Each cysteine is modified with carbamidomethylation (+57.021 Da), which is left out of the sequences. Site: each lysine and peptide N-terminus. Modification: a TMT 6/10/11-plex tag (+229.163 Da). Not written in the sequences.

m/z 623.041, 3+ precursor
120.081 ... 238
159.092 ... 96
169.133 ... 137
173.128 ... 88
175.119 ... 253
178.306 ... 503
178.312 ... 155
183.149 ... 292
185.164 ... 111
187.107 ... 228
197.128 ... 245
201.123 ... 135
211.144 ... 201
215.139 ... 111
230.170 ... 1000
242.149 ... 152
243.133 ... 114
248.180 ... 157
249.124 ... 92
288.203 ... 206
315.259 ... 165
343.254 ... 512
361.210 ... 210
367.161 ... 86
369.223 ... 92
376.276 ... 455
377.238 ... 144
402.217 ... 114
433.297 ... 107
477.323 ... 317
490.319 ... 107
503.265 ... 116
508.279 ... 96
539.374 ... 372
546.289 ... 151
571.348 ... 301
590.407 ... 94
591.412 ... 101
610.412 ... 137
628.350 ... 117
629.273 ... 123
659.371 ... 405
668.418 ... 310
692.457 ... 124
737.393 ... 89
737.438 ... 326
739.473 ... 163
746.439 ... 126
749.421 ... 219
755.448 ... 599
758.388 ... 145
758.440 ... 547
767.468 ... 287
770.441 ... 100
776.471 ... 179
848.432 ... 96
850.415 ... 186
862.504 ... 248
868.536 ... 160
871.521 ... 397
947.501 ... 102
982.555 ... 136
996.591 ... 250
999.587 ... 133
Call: LPVESIQIVLEELR 0.99
PTMs: only the fixed ones
Chemical formula: C82[13C]4H148N19[15N]O25
Monoisotopic mass: 1866.1029 Da
Bond coverage: 11 of 13
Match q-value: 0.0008
Protein match: Vacuolar protein-sorting-associated protein 25 (Vps25, Q9CQ80)
Residues: 69-82
Taxon: Mus musculus
Measured neutral mass: 1866.101 Da
Fragment matches:
tag ion: 230.170
b5: 755.448
y6: 758.440
b1: 343.254
y5: 659.371
y7: 871.521
b3: 539.374
b5-18: 737.438
b4: 668.418
y1: 175.119
b7: 996.591
y2: 288.203
a1: 315.259
b6: 868.536
y4: 546.289
y8-17: 982.555
y8: 999.587

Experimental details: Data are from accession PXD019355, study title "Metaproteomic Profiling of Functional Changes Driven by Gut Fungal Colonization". Species: Mus musculus. Gnotobiotic mice were colonized with a bacterial consortium, a fungal consortium, both, or kept germ-free to study how gut fungi change the host proteome. Jejunal tissue was analysed with TMT 6-plex labelling, with several samples mixed in each run. Sample conditions: material: jejunal tissue. The enzyme used for digestion was trypsin. Mass spectrometer: Orbitrap Fusion Lumos. Fragmentation method: HCD.